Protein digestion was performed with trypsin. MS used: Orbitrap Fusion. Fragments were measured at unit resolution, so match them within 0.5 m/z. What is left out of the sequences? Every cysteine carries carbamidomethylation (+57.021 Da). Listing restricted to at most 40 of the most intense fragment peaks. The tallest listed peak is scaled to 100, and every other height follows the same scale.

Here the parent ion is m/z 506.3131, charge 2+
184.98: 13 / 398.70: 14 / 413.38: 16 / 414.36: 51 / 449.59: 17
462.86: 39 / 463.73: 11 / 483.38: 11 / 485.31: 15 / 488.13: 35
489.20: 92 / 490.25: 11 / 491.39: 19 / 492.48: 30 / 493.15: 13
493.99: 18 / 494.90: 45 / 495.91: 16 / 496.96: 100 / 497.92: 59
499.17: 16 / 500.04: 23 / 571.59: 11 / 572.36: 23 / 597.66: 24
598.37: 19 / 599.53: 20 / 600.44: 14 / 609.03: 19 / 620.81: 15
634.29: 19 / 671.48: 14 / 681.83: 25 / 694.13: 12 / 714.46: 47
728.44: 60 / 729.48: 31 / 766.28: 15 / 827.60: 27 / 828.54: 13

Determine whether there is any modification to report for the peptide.
Modifications to report: none.

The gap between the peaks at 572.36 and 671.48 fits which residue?
The two peaks differ by 99.12; this matches valine (V), residue mass 99.07.

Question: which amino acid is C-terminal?
Lysine, K.

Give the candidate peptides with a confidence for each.
SPVGVQLLAK
Probability: 0.99
Next best: n/a

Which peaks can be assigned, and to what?
572.36 y5; 671.48 y6; 728.44 y7; 827.60 y8; 414.36 y8²⁺; 462.86 y9²⁺; 184.98 b2; 496.96 precursor-H2O²⁺; 729.48 y7 isotope; 828.54 y8 isotope